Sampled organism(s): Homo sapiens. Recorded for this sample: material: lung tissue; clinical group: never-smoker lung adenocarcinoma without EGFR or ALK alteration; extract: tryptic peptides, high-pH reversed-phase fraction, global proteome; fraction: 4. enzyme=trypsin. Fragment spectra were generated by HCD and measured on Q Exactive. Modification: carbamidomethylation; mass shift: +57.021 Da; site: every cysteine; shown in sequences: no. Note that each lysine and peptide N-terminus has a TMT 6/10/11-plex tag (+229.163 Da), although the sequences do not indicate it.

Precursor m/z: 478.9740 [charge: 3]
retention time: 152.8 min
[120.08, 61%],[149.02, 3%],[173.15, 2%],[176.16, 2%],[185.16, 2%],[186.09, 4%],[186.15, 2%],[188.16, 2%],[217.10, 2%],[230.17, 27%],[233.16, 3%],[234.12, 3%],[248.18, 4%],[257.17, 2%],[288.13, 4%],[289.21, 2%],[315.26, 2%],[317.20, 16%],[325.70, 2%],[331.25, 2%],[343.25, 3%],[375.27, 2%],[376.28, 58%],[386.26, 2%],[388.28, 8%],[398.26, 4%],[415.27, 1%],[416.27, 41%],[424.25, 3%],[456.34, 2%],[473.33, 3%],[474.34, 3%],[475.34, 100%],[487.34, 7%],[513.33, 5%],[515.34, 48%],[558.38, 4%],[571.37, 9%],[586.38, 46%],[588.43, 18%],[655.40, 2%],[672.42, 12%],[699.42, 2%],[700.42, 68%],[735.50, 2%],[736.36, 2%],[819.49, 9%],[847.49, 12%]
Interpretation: SVVANFIVK (firm)
Chemical formula: C62[13C]8H117N13[15N]2O16 | Theoretical neutral mass: 1433.9012 Da | Explained intensity: 88% | Backbone bonds with an ion: 8 of 8 | From protein: Sister chromatid cohesion protein PDS5 homolog A (PDS5A, Q29RF7) | Protein positions: 797-805 | Observed mass: 1433.900 Da | Order taken from the database: none
Assigned peaks: 475.34: y2, 700.42: b5, 120.08: Imm-F, 376.28: y1, 515.34: b3, 586.38: b4, 416.27: b2, 230.17: intact tag, 588.43: y3, 317.20: b1, 847.49: b6, 672.42: a5, 819.49: a6, 388.28: a2, 487.34: a3, 558.38: a4, 186.09: internal AN, 398.26: b2-H2O, 289.21: a1, 735.50: y4